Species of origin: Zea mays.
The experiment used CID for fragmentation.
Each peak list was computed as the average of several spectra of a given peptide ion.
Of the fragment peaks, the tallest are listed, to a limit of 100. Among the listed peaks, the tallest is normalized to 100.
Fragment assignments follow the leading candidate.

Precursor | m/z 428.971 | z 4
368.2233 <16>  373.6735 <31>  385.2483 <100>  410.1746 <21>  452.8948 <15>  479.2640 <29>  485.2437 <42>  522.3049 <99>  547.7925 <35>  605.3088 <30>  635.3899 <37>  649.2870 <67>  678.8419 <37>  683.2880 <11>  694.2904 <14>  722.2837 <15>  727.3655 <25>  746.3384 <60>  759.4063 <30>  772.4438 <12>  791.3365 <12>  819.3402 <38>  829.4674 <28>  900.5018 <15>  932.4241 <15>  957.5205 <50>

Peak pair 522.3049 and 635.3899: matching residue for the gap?
Spacing 113.0850 -> leucine or isoleucine (L/I), residue mass 113.0841.

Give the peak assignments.
385.2483 [y3 +PLR]; 522.3049 [y4 +H]; 635.3899 [y5 +I]; 772.4438 [y6 +H]; 829.4674 [y7 +G]; 900.5018 [y8 +A]; 957.5205 [y9 +G]; 479.2640 [y9^2]; 547.7925 [y10^2 +H]; 605.3088 [y11^2 +D]; 678.8419 [y12^2 +F]; 452.8948 [y12^3]; 727.3655 [y13^2 +P]; 485.2437 [y13^3]; 368.2233 [y3-NH3]

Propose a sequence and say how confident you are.
- ASTPFDHGAGHIHPLR (99%)

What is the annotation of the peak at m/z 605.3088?
Identity of m/z 605.3088: y11^2 - the last 11 residues (DHGAGHIHPLR), charge 2+.